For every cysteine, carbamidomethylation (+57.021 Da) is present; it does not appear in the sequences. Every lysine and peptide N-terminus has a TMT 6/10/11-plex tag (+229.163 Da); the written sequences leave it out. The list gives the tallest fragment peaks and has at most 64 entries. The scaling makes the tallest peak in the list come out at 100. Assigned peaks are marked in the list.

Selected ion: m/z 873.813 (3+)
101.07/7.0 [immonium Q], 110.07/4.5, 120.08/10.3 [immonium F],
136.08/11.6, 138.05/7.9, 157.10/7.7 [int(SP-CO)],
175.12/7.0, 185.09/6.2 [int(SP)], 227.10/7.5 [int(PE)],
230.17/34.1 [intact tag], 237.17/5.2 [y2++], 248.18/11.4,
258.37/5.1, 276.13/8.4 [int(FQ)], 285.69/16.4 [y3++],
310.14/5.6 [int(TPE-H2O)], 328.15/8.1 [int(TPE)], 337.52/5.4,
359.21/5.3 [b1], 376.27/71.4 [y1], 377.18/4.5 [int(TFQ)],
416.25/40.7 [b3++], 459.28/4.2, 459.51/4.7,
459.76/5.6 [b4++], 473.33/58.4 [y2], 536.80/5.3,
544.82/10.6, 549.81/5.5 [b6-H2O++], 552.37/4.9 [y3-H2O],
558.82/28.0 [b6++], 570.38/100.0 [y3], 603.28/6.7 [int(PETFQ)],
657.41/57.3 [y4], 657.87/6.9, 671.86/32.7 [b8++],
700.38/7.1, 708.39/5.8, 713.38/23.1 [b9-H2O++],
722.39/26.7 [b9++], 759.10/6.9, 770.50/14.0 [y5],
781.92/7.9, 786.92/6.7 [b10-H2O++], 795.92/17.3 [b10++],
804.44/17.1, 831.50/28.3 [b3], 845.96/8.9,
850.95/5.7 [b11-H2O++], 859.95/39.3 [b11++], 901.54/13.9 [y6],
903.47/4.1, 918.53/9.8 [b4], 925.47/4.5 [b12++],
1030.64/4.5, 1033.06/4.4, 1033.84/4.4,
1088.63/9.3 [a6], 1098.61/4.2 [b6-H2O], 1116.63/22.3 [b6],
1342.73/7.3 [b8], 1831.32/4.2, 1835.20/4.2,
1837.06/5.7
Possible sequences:
- EKDSPTPETFQMLSPPK 99%
PTMs: only the fixed ones; Molecular formula: C109[13C]12H194N23[15N]3O35S; Explained intensity: 82%; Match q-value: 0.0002; Species: Mus musculus; Neutral mass: 2618.417 Da; Order not shown by the fragments: K2-D3, P5-T6, P7-E8

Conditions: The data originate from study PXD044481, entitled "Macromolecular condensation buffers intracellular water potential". The origin of the sample is Mus musculus. The sample: material: primary lung fibroblasts; tmt channels: control, hypoosmotic, hyperosmotic, low temperature, high temperature (duplicates) mixed in one run. Digestion protease: trypsin. MS/MS on Q Exactive, fragmentation by HCD.